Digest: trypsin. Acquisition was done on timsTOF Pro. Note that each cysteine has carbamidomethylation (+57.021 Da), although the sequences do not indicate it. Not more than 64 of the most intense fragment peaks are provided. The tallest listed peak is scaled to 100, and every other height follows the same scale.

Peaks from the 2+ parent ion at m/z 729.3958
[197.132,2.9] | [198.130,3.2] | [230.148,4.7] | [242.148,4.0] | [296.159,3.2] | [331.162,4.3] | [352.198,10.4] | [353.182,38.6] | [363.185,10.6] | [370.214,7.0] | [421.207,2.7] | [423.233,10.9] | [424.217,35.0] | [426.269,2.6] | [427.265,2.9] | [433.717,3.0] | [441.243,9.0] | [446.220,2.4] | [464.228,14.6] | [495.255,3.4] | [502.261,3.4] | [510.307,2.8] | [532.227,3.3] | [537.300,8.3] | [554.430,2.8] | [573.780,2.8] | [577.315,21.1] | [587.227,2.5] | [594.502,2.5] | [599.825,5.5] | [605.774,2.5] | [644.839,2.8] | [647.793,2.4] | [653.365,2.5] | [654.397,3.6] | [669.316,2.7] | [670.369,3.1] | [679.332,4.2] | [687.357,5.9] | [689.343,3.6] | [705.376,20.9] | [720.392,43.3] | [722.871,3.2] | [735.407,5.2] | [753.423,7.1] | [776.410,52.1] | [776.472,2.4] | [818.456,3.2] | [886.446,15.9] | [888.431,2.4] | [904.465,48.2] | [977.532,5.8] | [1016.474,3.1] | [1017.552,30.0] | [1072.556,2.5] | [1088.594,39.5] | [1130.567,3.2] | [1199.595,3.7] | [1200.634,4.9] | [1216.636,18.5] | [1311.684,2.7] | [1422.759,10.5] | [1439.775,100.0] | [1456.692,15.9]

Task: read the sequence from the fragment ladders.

In neutral form, the 2+ precursor at m/z 729.3958 has a mass of 1456.777 Da.

y ions in order from the C-terminus, measured from water plus a proton (19.018):
y 363.185: +344.167 = a gap of unknown composition
y 464.228: +101.043 = T
y 577.315: +113.087 = L/I
y 705.376: +128.061 = Q
y 776.410: +71.034 = A
y 904.465: +128.055 = Q
y 1017.552: +113.087 = L/I
y 1088.594: +71.042 = A
y 1216.636: +128.042 = Q
From the final y ion to the whole peptide (MH+): 241.15 = a gap, perhaps L/I + Q

Beginning at a proton (1.007), read the b ions from the N-terminus:
b2 242.148: +241.141 = a gap, perhaps L/I + Q
b4 441.243: +199.095 = a gap, perhaps A + Q
b 753.423: +312.180 = a gap of unknown composition
b 1311.684: +558.261 = a gap of unknown composition
From the final b ion to the full peptide (MH+, water subtracted): 128.09 = K

Given the precursor mass, the b ion at 1311.684 and the y ion at 363.185 break bonds that are 216.08 apart: a gap, perhaps D + T, or E + S

The steps fix [gap 241.141]QALQAQLT[gap 216.08]K, where a mass stands for residues that they leave open. L is written for L/I.

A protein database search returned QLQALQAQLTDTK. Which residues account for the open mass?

241.141 Da is QL, whose residues add up to 241.143.
216.08 Da is DT, whose residues add up to 216.075.
Calculated mass 1456.789 Da; observed 1456.777 Da.

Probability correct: 0.99
Peak assignments: 230.148 y2-H2O, 242.148 b2, 352.198 b3-H2O, 353.182 b3-NH3, 363.185 y3, 423.233 b4-H2O, 424.217 b4-NH3, 426.269 internal LQAL, 441.243 b4, 446.220 y4-H2O, 464.228 y4, 537.300 b5-NH3, 577.315 y5, 599.825 y11-H2O++, 687.357 y6-H2O, 705.376 y6, 720.392 precursor-H2O++, 735.407 b7-H2O, 753.423 b7, 776.410 y7, 886.446 y8-H2O, 904.465 y8, 977.532 b9-NH3, 1017.552 y9, 1088.594 y10, 1216.636 y11, 1311.684 b12